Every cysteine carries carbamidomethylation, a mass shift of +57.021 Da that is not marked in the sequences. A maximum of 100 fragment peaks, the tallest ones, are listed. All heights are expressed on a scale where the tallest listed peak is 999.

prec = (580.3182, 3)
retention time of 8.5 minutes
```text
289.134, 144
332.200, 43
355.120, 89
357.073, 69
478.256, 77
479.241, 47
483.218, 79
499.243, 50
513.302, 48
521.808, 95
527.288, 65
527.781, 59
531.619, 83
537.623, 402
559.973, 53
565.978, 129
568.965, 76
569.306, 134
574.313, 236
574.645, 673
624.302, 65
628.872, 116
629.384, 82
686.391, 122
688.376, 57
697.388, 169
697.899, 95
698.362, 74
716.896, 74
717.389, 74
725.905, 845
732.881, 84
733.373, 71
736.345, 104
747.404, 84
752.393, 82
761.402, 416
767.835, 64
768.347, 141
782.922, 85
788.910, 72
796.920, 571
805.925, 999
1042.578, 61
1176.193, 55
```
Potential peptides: {"KCGHTITVRPAGATAAK": 0.99}
Mods: only the fixed ones
Molecular formula: C73H127N25O22S
Calculated mass: 1737.9308 Da
Precursor error: +1.1 ppm
Bonds covered: 8 of 16
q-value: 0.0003
Protein: Adventurous gliding motility protein AgmX (agmX, Q1D2V2)
Protein's organism: Myxococcus xanthus
Neutral mass: 1737.933 Da
Identified fragments: {"y8": 686.39, "y11²⁺": 521.81, "y13²⁺": 628.87, "y14²⁺": 697.39, "y15²⁺": 725.91, "y16²⁺": 805.93, "y16³⁺": 537.62, "b2": 289.13, "b4": 483.22, "b9²⁺": 527.29, "b15²⁺": 761.40, "b16²⁺": 796.92, "y15-H2O²⁺": 716.90, "y15-NH3²⁺": 717.39, "b15-H2O²⁺": 752.39, "parent-H2O³⁺": 574.31, "parent-NH3³⁺": 574.65, "internal-CGH": 355.12}

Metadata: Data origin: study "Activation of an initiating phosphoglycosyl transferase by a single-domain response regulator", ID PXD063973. The biological material was derived from Myxococcus xanthus DK 1622. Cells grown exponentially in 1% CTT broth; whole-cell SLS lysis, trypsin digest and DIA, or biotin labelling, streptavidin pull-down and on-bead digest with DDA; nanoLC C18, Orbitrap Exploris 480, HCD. Sample conditions: strain: DK1622 background; material: cells. Proteins were proteolysed with trypsin. Setup: Orbitrap Exploris 480, HCD.